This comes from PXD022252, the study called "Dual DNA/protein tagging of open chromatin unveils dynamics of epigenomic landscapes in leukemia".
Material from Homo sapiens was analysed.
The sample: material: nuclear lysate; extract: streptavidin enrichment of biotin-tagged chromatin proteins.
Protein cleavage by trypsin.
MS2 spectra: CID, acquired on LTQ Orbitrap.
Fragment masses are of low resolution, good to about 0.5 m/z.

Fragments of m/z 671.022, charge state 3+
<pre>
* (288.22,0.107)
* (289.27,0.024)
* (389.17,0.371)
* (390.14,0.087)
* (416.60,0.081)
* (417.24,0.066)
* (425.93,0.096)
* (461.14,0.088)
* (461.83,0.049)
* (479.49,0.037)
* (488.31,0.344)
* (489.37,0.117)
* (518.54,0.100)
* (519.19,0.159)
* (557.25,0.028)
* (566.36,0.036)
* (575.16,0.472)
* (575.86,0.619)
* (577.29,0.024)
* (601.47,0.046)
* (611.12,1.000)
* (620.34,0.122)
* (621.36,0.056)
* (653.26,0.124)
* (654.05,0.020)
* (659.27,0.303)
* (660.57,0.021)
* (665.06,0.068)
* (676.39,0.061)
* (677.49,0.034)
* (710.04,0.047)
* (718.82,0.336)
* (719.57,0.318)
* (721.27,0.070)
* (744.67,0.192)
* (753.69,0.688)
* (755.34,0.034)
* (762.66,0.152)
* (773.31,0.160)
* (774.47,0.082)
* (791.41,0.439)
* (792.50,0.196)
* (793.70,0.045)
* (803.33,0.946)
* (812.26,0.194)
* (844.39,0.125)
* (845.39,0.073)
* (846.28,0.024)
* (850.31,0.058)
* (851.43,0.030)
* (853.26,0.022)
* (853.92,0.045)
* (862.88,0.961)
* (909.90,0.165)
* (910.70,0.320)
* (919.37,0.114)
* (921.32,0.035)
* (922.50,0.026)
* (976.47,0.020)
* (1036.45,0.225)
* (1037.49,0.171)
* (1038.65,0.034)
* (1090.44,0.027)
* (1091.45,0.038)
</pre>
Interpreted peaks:
- y2, 288.22
- y3, 389.17
- y4, 488.31
- y6, 676.39
- y7, 791.41
- y10, 1090.44
- b4, 620.34
- b5, 721.27
- b6, 850.31
- b6(2+), 425.93
- b7, 921.32
- b8, 1036.45
- b8(2+), 519.19
- b10(2+), 611.12
- b12(2+), 718.82
- b13(2+), 762.66
- b14(2+), 812.26
- b15(2+), 862.88
- b16(2+), 919.37
- y5-H2O, 557.25
- y7-H2O, 773.31
- y8-H2O, 844.39
- b9-H2O(2+), 566.36
- b16-H2O(2+), 909.90
- b9(2+) or y5, 575.16
- y3+i, 390.14
- y4+i, 489.37
- b4+i, 621.36
- y6+i, 677.49
- y7+i, 792.50
- b6+i, 851.43
- b7+i, 922.50
- b8+i, 1037.49
Interpretation: [TMT6plex]-FSGVTEADLADTSVTLR
Assignment confidence: 99%
PTMs: a TMT 6/10/11-plex tag on the N-terminus
Formula: C84[13C]4H144N21[15N]O31
Backbone bonds with an ion: 12 of 16
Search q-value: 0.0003
Protein's organism: Homo sapiens